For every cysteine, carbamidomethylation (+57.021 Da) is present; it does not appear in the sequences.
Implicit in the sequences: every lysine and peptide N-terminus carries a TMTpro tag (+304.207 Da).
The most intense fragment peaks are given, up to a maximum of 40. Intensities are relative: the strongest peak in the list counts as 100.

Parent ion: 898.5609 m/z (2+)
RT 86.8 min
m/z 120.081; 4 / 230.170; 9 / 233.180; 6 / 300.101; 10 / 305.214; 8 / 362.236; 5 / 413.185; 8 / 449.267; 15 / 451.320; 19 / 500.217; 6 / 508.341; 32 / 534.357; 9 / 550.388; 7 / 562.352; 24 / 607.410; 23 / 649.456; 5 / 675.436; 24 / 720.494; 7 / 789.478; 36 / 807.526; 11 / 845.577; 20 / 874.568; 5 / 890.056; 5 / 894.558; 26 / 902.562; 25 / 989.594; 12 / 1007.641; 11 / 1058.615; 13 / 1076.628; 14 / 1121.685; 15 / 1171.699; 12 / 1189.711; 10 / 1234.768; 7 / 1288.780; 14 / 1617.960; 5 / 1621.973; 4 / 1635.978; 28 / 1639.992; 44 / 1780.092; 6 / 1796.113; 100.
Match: GSIINISSIVGK
ID confidence: 0.99
Modified residues: only the fixed ones | Elemental formula: C68[13C]14H144N16[15N]4O23 | Monoisotopic mass: 1795.1064 Da | Precursor mass error: +0.5 ppm | Explained intensity: 74% | Backbone bonds with an ion: 11 of 11 | Source protein: (3R)-3-hydroxyacyl-CoA dehydrogenase (Hsd17b8, Q6MGB5) | Position in protein: 147-158
Matched peaks: 451.320 y1, 508.341 y2, 607.410 y3, 720.494 y4, 807.526 y5, 894.558 y6, 1007.641 y7, 1121.685 y8, 1234.768 y9, 362.236 b1, 449.267 b2, 562.352 b3, 675.436 b4, 789.478 b5, 902.562 b6, 989.594 b7, 1076.628 b8, 1189.711 b9, 1288.780 b10, 1058.615 b8-H2O, 1171.699 b9-H2O, 534.357 a3, 874.568 a6, 1796.113 precursor, 305.214 intact tag

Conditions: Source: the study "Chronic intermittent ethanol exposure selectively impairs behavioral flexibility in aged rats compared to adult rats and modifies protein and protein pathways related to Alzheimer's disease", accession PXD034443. The sample was obtained from Rattus norvegicus. Conditions of this sample: material: hippocampus; time: aged (70 weeks old at start); tmt mix: ethanol gavage and water gavage rats; fraction: 22. Protease used: trypsin. MS/MS acquired on Q Exactive HF.